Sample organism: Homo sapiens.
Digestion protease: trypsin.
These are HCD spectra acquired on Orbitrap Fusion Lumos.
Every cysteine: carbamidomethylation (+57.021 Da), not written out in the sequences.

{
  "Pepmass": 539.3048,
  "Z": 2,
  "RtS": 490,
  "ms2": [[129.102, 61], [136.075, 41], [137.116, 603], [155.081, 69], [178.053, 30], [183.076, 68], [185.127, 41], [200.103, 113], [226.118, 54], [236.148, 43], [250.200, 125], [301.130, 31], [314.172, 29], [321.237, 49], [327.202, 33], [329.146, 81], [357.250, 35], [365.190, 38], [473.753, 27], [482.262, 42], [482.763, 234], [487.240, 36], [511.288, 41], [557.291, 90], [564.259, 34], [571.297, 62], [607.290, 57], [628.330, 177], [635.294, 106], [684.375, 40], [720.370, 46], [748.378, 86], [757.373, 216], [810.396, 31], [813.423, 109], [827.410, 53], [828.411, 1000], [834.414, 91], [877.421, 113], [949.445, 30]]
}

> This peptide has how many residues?
Peptide length = 10 residues.

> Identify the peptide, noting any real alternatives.
LK[Label:13C(6)15N(2)]AEATEAAR[Label:13C(6)15N(4)], 0.99

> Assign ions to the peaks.
185.127 y1, 327.202 y3, 557.291 y5, 628.330 y6, 757.373 y7, 828.411 y8, 482.763 y9²⁺, 250.200 b2, 321.237 b3, 810.396 y8-H2O, 473.753 y9-H2O²⁺

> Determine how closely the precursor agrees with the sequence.
Calc. m/z 539.3045, error +0.5 ppm.

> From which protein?
Plectin (PLEC, Q15149), residues 2349 to 2358.

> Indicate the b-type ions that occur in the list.
b2 and b3.